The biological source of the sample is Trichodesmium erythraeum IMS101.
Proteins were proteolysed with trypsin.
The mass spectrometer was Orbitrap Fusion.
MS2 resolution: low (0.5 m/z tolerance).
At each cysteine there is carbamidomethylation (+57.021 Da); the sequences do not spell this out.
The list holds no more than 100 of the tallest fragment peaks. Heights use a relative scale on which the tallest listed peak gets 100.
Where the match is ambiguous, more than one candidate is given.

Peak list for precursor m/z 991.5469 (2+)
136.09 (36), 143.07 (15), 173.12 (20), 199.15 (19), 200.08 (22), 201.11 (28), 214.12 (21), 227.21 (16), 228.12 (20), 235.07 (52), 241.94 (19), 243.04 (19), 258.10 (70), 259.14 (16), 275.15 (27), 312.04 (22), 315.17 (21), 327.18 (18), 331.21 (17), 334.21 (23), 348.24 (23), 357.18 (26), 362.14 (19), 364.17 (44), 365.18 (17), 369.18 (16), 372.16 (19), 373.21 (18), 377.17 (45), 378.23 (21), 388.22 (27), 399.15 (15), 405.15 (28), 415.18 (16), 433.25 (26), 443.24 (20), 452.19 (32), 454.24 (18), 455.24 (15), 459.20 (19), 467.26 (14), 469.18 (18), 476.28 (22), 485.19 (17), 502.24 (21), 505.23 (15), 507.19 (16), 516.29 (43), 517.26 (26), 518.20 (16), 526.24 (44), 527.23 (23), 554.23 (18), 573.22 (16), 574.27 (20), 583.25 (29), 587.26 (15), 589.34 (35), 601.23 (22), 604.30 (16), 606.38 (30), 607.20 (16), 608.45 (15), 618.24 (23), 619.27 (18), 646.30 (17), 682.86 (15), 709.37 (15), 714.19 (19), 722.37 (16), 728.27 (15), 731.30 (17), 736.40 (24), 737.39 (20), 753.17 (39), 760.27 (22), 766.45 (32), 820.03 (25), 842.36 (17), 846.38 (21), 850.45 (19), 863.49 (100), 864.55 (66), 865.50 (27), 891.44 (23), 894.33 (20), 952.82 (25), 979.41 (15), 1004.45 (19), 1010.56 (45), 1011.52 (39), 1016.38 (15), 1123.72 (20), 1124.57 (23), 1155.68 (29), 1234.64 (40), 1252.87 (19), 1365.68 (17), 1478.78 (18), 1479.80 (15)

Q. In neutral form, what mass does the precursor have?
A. It comes to 1981.079 Da, via (m/z − 1.00728) × 2.

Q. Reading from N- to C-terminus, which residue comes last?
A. That is lysine (K).

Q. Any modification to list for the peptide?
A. The answer is no.

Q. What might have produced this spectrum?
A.
  AADFVNLQIFPHILQGAK | 0.98

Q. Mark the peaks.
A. 863.49 (y8); 258.10 (b3); 864.55 (y8 isotope); 1010.56 (y9); 377.17 (a4); 516.29 (y5); 1234.64 (y11-NH3); 766.45 (y7); 405.15 (b4); 201.11 (y2-NH3); 275.15 (y3); 618.24 (b6); 476.28 (a5); 601.23 (b6-NH3); 200.08 (y2-H2O); 1123.72 (y10); 1478.78 (y13); 731.30 (b7); 842.36 (b8-NH3); 143.07 (b2); 682.86 (y12++); 1479.80 (y13 isotope)

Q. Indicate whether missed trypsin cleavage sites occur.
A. Missed cleavages: none.

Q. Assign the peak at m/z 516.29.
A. Assignment for m/z 516.29: y5, i.e. the last 5 residues (LQGAK), charge 1+.